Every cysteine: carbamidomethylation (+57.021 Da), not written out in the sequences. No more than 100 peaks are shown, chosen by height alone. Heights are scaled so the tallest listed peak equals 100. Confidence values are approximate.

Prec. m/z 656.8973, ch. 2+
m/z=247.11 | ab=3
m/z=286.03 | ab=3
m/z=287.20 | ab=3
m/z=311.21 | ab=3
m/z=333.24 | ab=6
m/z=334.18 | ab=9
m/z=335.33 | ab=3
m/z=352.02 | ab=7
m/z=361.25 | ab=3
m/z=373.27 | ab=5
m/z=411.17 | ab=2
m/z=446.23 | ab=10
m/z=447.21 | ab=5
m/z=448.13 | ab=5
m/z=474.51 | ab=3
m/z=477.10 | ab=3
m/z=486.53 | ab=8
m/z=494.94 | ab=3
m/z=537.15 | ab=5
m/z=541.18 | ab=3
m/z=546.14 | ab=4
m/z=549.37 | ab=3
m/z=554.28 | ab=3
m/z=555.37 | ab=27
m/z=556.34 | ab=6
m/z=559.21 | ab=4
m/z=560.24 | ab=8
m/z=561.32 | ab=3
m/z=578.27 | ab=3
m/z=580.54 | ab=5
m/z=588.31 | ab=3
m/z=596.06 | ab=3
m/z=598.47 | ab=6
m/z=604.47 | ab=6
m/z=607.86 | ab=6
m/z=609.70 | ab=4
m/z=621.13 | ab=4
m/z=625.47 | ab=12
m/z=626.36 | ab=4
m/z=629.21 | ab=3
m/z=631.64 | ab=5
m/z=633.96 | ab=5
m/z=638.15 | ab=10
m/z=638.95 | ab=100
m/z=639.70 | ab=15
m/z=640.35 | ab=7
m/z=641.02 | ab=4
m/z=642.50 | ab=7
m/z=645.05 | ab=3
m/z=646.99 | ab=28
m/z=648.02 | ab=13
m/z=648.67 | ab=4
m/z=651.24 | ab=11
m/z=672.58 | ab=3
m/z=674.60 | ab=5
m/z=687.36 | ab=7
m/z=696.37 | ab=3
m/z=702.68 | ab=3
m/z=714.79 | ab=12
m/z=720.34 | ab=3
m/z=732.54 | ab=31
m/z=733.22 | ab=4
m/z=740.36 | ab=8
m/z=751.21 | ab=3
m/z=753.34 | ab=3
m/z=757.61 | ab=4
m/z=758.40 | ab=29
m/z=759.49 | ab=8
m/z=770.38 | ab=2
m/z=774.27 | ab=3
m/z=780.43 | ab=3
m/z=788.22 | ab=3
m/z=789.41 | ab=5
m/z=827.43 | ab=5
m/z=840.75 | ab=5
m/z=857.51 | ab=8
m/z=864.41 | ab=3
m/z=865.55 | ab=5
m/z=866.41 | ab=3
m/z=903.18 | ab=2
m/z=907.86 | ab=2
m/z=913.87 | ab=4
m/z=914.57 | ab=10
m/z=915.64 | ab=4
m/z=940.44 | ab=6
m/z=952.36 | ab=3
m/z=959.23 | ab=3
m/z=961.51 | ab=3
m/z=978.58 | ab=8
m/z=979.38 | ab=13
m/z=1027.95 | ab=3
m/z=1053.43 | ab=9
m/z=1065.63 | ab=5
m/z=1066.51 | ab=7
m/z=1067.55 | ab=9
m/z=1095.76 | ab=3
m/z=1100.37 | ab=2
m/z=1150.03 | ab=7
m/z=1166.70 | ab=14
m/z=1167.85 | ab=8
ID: GIDLGVANSILIK (prob. 99%)
Modifications: none | Theoretical neutral mass: 1311.7762 Da | Precursor error: +2.9 ppm | Bonds covered: 10 of 12 | Observed mass: 1311.780 Da
Peak labels:
286.03: b3
373.27: y3
555.37: b6 or y5-H2O
626.36: b7
687.36: y6
740.36: b8
758.40: y7
759.49: y7 iso1
827.43: b9
857.51: y8
914.57: y9
915.64: y9 iso1
940.44: b10
1053.43: b11
1166.70: b12
1167.85: b12 iso1

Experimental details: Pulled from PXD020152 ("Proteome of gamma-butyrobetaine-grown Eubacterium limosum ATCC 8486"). The analysed material came from Eubacterium limosum. The sample: strain: ATCC 8486; genome: CP019962.1; material: cells; treatment: gamma-butyrobetaine as growth substrate; dose: 50 mM; medium: defined anaerobic low salt medium. Protease for the digest: trypsin. Measurements were performed with Orbitrap Fusion as the instrument. Fragment m/z values are accurate only to about 0.5.